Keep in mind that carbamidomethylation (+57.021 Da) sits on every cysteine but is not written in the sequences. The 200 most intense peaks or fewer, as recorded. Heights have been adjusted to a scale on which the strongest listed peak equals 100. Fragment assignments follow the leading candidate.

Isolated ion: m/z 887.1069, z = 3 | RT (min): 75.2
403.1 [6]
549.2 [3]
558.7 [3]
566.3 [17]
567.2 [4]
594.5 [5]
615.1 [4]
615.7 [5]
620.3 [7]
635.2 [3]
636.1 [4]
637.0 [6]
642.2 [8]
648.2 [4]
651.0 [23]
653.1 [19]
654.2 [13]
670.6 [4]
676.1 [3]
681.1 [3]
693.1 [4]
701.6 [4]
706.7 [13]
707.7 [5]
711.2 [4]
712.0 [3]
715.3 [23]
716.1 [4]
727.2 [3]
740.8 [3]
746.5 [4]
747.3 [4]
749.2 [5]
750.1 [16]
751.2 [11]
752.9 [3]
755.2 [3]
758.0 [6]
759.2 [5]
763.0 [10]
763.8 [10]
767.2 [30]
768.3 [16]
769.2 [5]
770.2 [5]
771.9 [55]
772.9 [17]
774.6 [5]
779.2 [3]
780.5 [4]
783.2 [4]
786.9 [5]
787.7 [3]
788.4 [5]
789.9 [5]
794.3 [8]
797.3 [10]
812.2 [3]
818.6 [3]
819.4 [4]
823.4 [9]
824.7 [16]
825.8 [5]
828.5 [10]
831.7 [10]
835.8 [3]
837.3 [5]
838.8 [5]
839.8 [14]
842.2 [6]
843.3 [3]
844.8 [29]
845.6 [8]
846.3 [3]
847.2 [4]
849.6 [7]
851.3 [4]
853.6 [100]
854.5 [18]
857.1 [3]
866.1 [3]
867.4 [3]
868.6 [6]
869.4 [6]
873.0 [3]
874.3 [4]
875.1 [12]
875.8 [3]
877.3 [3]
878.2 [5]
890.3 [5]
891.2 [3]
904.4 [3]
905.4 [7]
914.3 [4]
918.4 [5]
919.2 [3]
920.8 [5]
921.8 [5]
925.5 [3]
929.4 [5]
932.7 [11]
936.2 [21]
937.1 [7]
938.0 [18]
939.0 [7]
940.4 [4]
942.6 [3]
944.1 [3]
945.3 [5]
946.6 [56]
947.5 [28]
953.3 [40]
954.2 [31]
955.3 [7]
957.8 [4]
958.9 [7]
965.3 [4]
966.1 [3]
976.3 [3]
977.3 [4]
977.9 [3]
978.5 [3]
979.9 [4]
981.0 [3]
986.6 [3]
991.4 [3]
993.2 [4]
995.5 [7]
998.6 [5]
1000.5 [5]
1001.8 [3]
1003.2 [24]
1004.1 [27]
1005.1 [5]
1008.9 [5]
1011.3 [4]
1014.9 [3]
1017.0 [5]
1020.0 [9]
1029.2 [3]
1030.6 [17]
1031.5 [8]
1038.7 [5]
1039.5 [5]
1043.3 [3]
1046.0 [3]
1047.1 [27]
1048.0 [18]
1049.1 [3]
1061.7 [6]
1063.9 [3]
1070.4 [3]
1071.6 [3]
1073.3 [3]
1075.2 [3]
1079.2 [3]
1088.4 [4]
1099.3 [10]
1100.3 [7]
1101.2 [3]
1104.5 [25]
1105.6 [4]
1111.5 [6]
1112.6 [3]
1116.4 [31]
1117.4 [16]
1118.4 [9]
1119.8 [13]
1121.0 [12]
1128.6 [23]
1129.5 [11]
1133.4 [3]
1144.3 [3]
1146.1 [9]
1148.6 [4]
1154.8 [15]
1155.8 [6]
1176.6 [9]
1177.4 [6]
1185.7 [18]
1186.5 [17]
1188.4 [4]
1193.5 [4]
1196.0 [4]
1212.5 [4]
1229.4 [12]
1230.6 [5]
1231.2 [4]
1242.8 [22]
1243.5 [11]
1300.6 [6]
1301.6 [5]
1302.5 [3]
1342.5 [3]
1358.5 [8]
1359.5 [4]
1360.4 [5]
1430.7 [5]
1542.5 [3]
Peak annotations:
- 403.1: y3
- 549.2: b5
- 566.3: y4
- 567.2: y4 13C
- 620.3: b6
- 651.0: b12²⁺
- 653.1: y5
- 715.3: b13²⁺
- 763.0: b14-H2O²⁺
- 767.2: y6
- 768.3: y6 13C
- 771.9: b14²⁺
- 853.6: b15²⁺
- 936.2: y7-NH3
- 937.1: y7-NH3 13C
- 946.6: b16²⁺
- 953.3: y7
- 954.2: y7 13C
- 1020.0: y16²⁺
- 1047.1: b18²⁺
- 1099.3: y8-NH3
- 1100.3: y8-NH3 13C
- 1116.4: y8
- 1117.4: y8 13C
- 1128.6: b19²⁺
- 1176.6: b20-H2O²⁺
- 1185.7: b20²⁺
- 1229.4: y9
- 1230.6: y9 13C
- 1242.8: b21²⁺
- 1300.6: b12
- 1301.6: b12 13C
- 1358.5: y10
- 1359.5: y10 13C
Ranking:
1) GIIQHAPNLENIELYWNSYNNR selected as M+1 (fairly high)
Modified residues: none; Formula: C119H176N34O36; Explained intensity: 39%; Bonds covered: 12 of 21; Measured neutral mass: 2658.299 Da (M+1 peak); Stretches of unproven order: G1-H5, P7-I12

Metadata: Digestion was done with trypsin. Dissociation method: CID. MS2 resolution: low (0.5 m/z tolerance).